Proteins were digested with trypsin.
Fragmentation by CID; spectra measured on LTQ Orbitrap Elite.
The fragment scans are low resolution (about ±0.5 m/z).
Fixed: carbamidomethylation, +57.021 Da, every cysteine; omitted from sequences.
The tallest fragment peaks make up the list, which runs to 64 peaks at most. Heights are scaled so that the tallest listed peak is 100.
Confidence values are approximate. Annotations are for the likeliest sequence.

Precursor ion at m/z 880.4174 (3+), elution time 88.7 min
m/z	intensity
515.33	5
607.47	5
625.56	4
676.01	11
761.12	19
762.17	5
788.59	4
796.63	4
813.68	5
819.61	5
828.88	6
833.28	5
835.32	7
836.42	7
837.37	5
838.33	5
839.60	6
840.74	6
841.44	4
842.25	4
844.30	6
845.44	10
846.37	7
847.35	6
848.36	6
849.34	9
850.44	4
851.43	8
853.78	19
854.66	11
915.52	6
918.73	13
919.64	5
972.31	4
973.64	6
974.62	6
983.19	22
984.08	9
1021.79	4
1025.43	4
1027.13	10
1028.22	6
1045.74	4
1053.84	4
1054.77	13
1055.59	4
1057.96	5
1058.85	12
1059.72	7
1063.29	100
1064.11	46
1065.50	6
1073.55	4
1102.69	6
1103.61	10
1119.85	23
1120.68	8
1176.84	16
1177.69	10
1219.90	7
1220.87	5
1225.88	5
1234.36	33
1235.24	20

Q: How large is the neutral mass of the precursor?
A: 2638.230 Da [(m/z − 1.00728) × 3].

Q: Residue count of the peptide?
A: Its length is 22 residues.

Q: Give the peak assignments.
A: 607.47 [y5], 835.32 [y7 +LD], 676.01 [y11++], 761.12 [y13++ +GL], 853.78 [y14++ +W], 918.73 [y15++ +E], 983.19 [y16++ +E], 1063.29 [y17++ +C], 1119.85 [y18++ +I], 1176.84 [y19++ +N], 1234.36 [y20++ +D], 515.33 [b5]

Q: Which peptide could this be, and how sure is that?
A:
#1 TADNICEEWGLTREELDEFALK (0.99)